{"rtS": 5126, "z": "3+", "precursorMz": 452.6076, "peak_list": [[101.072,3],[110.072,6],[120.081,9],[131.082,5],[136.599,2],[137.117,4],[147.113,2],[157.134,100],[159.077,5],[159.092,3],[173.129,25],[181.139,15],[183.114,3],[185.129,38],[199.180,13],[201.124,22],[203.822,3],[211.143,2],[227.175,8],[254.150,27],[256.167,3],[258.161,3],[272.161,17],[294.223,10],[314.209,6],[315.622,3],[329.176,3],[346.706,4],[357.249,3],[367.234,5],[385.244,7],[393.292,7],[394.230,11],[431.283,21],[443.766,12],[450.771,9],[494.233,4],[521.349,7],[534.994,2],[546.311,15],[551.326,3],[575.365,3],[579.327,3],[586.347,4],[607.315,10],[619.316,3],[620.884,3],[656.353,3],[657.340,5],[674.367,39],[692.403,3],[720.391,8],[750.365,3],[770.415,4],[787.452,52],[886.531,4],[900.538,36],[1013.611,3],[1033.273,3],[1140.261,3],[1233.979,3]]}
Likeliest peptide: ALASILLQDHIR[+6.0201] (confidence 99%)
Theoretical neutral mass: 1354.8028 Da; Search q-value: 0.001
Assignments: 101.072 immonium Q, 110.072 immonium H, 131.082 int(AS-CO), 157.134 a2, 159.077 int(AS), 173.129 int(SI-CO), 181.139 y1, 183.114 int(SI-H2O), 185.129 b2, 199.180 int(IL-CO), 201.124 int(SI), 227.175 int(IL), 254.150 int(LAS-H2O), 256.167 b3, 272.161 int(LAS), 294.223 y2, 314.209 int(SIL), 329.176 y5-NH3++, 385.244 int(LASI), 394.230 y6++, 431.283 y3, 450.771 y7++, 494.233 int(LQDH), 546.311 y4, 586.347 y10++, 656.353 y5-H2O, 657.340 y5-NH3, 674.367 y5, 787.452 y6, 900.538 y7

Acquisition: Species sampled: Homo sapiens. Protease used: trypsin. For these measurements the instrument was Q Exactive and fragmentation was done by HCD.